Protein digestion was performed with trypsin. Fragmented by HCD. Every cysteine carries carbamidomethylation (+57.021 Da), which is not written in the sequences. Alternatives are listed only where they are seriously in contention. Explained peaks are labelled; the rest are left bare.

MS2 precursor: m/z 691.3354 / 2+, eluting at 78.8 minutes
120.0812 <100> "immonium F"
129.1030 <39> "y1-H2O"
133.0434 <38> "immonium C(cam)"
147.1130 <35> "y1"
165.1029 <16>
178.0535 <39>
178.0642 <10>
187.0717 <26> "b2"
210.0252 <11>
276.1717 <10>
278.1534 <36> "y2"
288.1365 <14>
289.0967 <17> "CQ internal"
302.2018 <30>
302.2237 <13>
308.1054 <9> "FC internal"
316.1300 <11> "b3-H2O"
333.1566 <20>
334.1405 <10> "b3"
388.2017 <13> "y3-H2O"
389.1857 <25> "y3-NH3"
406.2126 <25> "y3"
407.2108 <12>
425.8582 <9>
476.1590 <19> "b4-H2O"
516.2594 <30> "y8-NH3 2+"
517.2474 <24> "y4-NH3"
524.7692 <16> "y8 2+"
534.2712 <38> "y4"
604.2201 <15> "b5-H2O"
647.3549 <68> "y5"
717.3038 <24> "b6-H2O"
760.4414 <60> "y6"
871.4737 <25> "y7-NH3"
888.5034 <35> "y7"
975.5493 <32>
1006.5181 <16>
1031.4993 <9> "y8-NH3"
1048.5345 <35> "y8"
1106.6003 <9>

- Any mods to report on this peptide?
  Negative.

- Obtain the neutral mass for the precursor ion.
  Multiplying (m/z − 1.00728) by 2 gives a neutral mass of 1380.656 Da.

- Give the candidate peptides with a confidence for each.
  1. EGFCQLLQQMK, 99%